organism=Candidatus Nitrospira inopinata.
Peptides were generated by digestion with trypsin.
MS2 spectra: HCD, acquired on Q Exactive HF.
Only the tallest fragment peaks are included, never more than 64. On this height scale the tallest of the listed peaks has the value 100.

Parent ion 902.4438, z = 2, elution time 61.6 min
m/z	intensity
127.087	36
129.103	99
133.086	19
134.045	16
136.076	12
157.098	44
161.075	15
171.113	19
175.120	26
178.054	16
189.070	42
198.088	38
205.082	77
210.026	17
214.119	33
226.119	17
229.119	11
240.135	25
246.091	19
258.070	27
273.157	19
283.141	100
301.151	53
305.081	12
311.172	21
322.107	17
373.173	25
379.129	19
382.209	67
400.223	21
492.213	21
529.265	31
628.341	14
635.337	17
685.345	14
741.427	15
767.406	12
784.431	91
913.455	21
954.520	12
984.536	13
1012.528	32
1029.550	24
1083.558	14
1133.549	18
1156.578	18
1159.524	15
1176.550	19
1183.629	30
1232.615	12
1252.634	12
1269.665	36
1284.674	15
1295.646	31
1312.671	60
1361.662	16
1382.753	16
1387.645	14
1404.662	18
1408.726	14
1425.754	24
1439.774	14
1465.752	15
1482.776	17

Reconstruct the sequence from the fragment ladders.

Neutral mass 1802.873 Da (precursor m/z 902.4438, 2+).

From a start of water plus a proton (19.018), the y ions read from the C-terminal end:
y1 134.045: +115.027 = D
y2 205.082: +71.037 = A
y? 1176.550: +971.468 = a stretch of undetermined residues
y? 1404.662: +228.112 = perhaps D + L/I, or E + V, or M + P (order unknown)
Subtracting the last y ion from MH+: 399.22 = a stretch of undetermined residues

b-ion series, N-terminus onward, starting at 1.007 (a proton):
b? 157.098: +156.091 = perhaps R, or G + V (order unknown)
b? 214.119: +57.021 = G
b? 301.151: +87.032 = S
b? 400.223: +99.072 = V
b? 529.265: +129.042 = E
b? 784.431: +255.166 = perhaps R + V (order unknown)
b? 1012.528: +228.097 = perhaps D + L/I, or E + V, or M + P, or N + N (order unknown)
b? 1269.665: +257.137 = perhaps E + K, or R + T (order unknown)
b? 1382.753: +113.088 = L/I
b? 1439.774: +57.021 = G
Step from the final b ion to the whole peptide (MH+ - H2O): 346.10 = perhaps C(+57.02) + W (order unknown)

Joining the ladders at b 529.265 and y 1176.550: 99.07 = V
Joining the ladders at b 784.431 and y 1176.550: 156.09 = R
Joining the ladders at b 1439.774 and y 205.082: 160.03 = C(+57.02)

Combined: {156.091}GSVEVR{228.097}{257.137}LGC(+57.02)AD. These steps give only the mass of each gap. I and L are not distinguished.

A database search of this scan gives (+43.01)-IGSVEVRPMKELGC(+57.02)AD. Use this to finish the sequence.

156.091 = (+43.01)-I (calculated 156.090)
228.097 = PM (calculated 228.093)
257.137 = KE (calculated 257.138)
Whole peptide: calculated 1802.866 Da, measured 1802.873.

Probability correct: 0.90
Identified fragments:
| m/z | ion |
|---|---|
| 283.141 | b3-H2O |
| 129.103 | a1 |
| 784.431 | b7 |
| 205.082 | y2 |
| 382.209 | b4-H2O |
| 301.151 | b3 |
| 157.098 | b1 |
| 1269.665 | b11 |
| 214.119 | b2 |
| 1012.528 | b9 |
| 529.265 | b5 |
| 373.173 | int. GSVE |
| 400.223 | b4 |
| 171.113 | int. LG |
| 273.157 | a3 |
| 1176.550 | y10 |
| 1404.662 | y12 |
| 635.337 | b11++ |
| 134.045 | y1 |
| 1382.753 | b12 |
| 1159.524 | y10-NH3 |
| 1439.774 | b13 |
| 1387.645 | y12-NH3 |
| 984.536 | a9 |
| 1252.634 | b11-NH3 |
| 767.406 | b7-NH3 |
| 229.119 | int. VE |